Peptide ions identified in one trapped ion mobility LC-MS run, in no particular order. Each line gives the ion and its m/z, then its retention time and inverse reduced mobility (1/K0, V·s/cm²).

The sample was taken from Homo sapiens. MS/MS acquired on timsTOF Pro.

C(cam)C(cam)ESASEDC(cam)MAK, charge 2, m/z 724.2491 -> 1/K0 0.965, RT 19.3 min
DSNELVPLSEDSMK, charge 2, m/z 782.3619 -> 1/K0 1.033, RT 59.4 min
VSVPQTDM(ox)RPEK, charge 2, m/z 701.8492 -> 1/K0 0.992, RT 24.0 min
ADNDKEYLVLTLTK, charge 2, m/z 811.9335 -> 1/K0 1.094, RT 59.9 min
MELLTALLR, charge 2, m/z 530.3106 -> 1/K0 0.890, RT 84.0 min
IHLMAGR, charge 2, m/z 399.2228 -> 1/K0 0.778, RT 21.7 min
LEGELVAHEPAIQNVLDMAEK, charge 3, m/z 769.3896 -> 1/K0 0.932, RT 79.1 min
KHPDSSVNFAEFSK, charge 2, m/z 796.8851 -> 1/K0 1.023, RT 35.5 min
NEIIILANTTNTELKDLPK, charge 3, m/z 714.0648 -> 1/K0 1.020, RT 74.9 min
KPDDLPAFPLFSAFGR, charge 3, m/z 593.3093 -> 1/K0 0.817, RT 92.6 min
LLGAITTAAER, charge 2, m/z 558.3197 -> 1/K0 0.892, RT 45.9 min
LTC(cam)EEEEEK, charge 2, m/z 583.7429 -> 1/K0 0.914, RT 15.8 min
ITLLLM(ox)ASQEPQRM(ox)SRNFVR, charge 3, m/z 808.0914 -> 1/K0 1.092, RT 76.5 min
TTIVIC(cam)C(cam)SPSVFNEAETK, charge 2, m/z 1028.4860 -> 1/K0 1.202, RT 64.8 min
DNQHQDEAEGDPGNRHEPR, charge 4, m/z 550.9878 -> 1/K0 0.820, RT 14.0 min
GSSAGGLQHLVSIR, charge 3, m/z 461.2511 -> 1/K0 0.790, RT 45.6 min
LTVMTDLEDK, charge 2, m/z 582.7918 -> 1/K0 0.910, RT 50.2 min
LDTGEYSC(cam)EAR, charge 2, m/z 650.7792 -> 1/K0 0.943, RT 29.6 min
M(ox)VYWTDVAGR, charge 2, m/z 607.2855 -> 1/K0 0.907, RT 48.5 min
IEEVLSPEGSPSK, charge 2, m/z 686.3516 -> 1/K0 0.970, RT 39.4 min